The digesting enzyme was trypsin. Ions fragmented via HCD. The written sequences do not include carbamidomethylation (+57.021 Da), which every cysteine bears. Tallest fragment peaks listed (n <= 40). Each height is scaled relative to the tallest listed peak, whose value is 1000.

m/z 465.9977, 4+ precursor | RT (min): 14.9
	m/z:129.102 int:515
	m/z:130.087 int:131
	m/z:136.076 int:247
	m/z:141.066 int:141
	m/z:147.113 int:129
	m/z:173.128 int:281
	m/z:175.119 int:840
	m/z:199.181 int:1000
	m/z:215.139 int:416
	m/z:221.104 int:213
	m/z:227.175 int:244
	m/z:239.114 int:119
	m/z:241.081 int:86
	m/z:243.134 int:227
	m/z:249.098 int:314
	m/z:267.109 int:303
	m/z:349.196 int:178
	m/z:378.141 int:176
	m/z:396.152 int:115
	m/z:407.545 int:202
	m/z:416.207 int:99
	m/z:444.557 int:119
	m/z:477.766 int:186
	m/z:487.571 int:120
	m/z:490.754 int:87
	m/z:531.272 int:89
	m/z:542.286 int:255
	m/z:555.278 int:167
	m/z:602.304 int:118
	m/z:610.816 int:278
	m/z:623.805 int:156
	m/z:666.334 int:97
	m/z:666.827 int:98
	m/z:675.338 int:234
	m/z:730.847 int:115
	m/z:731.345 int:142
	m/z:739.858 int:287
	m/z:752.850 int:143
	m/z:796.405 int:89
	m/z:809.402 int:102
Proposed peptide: unidentified
Observed mass: 1859.962 Da